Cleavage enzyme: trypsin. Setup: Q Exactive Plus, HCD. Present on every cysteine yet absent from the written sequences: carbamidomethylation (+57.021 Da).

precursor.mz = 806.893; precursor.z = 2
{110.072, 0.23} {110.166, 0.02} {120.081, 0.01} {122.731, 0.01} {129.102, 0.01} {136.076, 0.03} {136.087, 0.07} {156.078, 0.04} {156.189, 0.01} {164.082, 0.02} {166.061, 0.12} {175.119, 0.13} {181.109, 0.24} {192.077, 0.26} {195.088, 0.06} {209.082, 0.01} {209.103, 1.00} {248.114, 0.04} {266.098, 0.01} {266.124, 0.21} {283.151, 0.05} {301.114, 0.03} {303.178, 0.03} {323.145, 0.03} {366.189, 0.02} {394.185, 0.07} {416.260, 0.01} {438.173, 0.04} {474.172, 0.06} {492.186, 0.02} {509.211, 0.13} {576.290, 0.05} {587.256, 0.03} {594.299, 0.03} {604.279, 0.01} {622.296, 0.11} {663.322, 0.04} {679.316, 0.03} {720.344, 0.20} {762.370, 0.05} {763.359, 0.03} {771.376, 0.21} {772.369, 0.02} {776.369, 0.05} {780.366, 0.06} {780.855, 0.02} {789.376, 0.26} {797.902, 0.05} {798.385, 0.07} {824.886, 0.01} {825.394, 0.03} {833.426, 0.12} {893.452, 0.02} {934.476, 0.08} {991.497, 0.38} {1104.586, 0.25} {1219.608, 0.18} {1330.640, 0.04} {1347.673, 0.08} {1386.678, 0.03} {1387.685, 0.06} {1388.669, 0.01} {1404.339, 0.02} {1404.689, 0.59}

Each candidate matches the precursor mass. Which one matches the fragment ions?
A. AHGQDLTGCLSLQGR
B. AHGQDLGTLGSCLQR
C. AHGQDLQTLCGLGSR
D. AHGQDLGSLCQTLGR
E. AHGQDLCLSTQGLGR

B - AHGQDLGTLGSCLQR. Count of matched b and y ions: 14 for A, 22 for B, 12 for C, 14 for D and 12 for E.

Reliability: highly likely
Peak assignments: 110.07: imm. H, 175.12: y1, 181.11: a2, 195.09: int. HG, 209.10: b2, 248.11: b3-H2O, 266.12: b3, 301.11: int. GQD, 303.18: y2, 323.15: int. HGQ, 366.19: a4, 394.19: b4, 416.26: y3, 438.17: int. HGQD, 492.19: b5-NH3, 509.21: b5, 576.29: y4, 594.30: a6, 604.28: b6-H2O, 622.30: b6, 663.32: y5, 679.32: b7, 720.34: y6, 762.37: y14-H2O²⁺, 771.38: y14²⁺, 780.37: b8, 798.39: p-NH3²⁺, 833.43: y7, 893.45: b9, 934.48: y8, 991.50: y9, 1104.59: y10, 1219.61: y11, 1330.64: y12-NH3, 1347.67: y12, 1386.68: y13-H2O, 1404.69: y13